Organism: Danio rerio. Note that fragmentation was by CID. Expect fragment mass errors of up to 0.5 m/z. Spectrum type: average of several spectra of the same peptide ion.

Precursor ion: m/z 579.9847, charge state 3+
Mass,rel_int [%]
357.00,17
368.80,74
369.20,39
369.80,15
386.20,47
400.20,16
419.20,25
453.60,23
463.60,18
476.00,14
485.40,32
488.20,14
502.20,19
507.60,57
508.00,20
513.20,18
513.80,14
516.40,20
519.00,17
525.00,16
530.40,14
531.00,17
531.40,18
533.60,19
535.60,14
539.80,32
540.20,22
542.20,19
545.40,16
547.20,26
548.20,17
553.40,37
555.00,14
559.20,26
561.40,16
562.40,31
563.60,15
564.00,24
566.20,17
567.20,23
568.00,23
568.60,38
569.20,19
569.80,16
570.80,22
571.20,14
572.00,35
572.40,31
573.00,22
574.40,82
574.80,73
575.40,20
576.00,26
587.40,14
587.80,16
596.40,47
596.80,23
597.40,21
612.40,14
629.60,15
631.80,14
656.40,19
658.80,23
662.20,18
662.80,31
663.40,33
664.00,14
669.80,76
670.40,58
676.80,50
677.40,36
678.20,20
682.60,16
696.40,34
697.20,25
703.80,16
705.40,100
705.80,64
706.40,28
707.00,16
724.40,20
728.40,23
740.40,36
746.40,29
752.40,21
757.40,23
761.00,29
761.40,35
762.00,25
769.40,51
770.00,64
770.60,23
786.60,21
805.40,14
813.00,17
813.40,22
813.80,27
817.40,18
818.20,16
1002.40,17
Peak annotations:
- y3+, 386.20
- b4+, 400.20
- y7++, 419.20
- y8++, 476.00
- y4+, 485.40
- y9++, 539.80
- b5+, 547.20
- y10++, 596.40
- y11++, 669.80
- b12++, 676.80
- y12++, 705.40
- y13++, 769.40
- y14++, 813.00
Match: LSQAFLQLTHNVPNR (99%)
Elemental formula: C77H124N24O22; Monoisotopic mass: 1736.9322 Da; Intensity explained: 20%; Bonds covered: 10 of 14; Stretches of unproven order: T9-N11, P13-R15